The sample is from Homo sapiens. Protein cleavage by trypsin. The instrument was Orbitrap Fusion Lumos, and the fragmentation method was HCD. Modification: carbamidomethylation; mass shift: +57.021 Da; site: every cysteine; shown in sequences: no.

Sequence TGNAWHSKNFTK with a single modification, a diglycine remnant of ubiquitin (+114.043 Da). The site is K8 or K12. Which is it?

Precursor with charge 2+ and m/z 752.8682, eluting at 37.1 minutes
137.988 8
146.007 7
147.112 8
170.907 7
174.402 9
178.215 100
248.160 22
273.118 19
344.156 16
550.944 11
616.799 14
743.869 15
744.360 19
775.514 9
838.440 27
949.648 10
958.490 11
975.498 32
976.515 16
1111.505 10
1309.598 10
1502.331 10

TGNAWHSK[GG]NFTK, with K8 as the site. The evidence from y1 at 147.112 and y2 at 248.160 fits K8 and not K12.

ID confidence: near certain
Marked peaks:
y1	147.112
y2	248.160
b3	273.118
b4	344.156
precursor-H2O 2+	743.869
precursor-NH3 2+	744.360
y6	838.440
y7	975.498